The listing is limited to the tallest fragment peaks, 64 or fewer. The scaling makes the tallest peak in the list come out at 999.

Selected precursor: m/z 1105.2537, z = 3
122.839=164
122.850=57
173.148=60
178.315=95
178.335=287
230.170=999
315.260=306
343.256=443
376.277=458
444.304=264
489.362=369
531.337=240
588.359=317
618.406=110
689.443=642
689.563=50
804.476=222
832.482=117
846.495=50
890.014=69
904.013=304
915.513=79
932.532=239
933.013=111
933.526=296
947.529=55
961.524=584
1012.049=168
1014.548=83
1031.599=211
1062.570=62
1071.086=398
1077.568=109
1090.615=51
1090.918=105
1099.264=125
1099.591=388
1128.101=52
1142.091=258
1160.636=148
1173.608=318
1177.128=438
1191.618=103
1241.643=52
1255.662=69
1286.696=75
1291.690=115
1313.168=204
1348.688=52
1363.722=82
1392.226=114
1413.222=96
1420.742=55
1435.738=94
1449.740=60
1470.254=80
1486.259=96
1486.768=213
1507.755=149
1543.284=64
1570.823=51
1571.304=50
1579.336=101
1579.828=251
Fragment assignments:
- 376.277: y1+
- 489.362: y2+
- 618.406: y3+
- 689.443: y4+
- 804.476: y5+
- 932.532: y6+
- 1031.599: y7+
- 1160.636: y8+
- 1291.690: y9+
- 1420.742: y10+
- 1507.755: y11+
- 933.013: y12++
- 1014.548: y13++
- 1071.086: y14++
- 1177.128: y16++
- 1241.643: y17++
- 1363.722: y19++
- 1392.226: y20++
- 1435.738: y21++
- 1486.259: y22++
- 343.256: b1+
- 444.304: b2+
- 531.337: b3+
- 588.359: b4+
- 832.482: b6+
- 961.524: b7+
- 1173.608: b9+
- 1286.696: b10+
- 1449.740: b11+
- 904.013: b12++
- 947.529: b13++
- 1012.049: b14++
- 1077.568: b15++
- 1142.091: b16++
- 1191.618: b17++
- 1255.662: b18++
- 1313.168: b19++
- 1348.688: b20++
- 1413.222: b21++
- 915.513: y6-NH3+
- 1062.570: y14-NH3++
- 315.260: a1+
- 933.526: a7+
- 1099.264: parent-H2O+++
- 1099.591: parent-NH3+++
- 846.495: int(PDLYK[TMT6plex])
- 230.170: whole tag
- 1486.768: y22++ isotope
Sequence: [TMT6plex]-ITSGPFEPDLYK[TMT6plex]SEMEVQDAELK[TMT6plex]
Chance of being right: 99%
Formula: C140[13C]12H240N29[15N]3O47S
Calculated mass: 3312.7408 Da
Intensity explained: 87%
Cleavages seen: 20 of 22
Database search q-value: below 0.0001
Source protein: Proliferation-associated protein 2G4 (PA2G4, Q9UQ80)
Protein positions: 333-355
Order not shown by the fragments: P5-F6, P8-D9

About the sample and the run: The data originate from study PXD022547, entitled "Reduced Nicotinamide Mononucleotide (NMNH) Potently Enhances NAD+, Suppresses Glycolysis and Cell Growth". Material from Homo sapiens was analysed. Sample conditions: material: cultured cells. Peptides were generated by digestion with trypsin. The measurements used Orbitrap Fusion Lumos as the mass spectrometer and HCD for fragmentation.